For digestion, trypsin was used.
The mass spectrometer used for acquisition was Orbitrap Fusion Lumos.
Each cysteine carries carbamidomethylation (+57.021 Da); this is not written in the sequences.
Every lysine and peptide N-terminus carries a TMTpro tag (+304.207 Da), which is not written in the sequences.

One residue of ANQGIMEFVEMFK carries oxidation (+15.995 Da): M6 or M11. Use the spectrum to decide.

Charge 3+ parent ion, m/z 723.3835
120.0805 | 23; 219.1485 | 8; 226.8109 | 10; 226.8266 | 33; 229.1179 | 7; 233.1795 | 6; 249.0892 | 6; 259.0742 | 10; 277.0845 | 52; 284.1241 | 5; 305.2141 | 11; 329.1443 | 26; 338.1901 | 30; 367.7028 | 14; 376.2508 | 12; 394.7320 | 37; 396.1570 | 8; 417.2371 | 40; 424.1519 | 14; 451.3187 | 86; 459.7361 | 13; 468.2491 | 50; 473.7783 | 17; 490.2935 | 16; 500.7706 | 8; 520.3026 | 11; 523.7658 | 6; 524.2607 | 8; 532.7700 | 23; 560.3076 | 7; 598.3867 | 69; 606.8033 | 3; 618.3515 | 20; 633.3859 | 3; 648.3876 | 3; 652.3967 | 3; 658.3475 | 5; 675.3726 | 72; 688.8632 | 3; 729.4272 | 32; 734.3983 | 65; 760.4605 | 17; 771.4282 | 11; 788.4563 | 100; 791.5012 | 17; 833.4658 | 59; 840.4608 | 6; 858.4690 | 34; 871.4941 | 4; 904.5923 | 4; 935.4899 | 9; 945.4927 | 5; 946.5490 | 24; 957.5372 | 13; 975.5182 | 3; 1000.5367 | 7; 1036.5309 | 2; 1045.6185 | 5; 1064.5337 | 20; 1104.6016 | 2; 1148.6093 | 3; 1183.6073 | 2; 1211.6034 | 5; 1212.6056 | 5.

It is M6, and not M11, that fits y3 at 729.4272, y4 at 858.4690 and b7 at 1064.5337. Answer: M6 (ANQGIM[Oxidation]EFVEMFK).

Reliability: 99%
Explained peaks:
- 120.08: imm. F
- 229.12: internal-VE
- 249.09: internal-M[Oxidation]E-CO
- 259.07: internal-M[Oxidation]E-H2O
- 277.08: internal-M[Oxidation]E
- 305.21: intact tag
- 376.25: b1
- 424.15: internal-M[Oxidation]EF
- 451.32: y1
- 490.29: b2
- 598.39: y2
- 618.35: b3
- 658.35: b4-NH3
- 675.37: b4
- 729.43: y3
- 760.46: a5
- 771.43: b5-NH3
- 788.46: b5
- 840.46: y4-H2O
- 858.47: y4
- 871.49: b6-CH4SO
- 935.49: b6
- 957.54: y5
- 1000.54: b7-CH4SO
- 1064.53: b7
- 1104.60: y6
- 1183.61: a8
- 1211.60: b8
- 1212.61: b8 isotope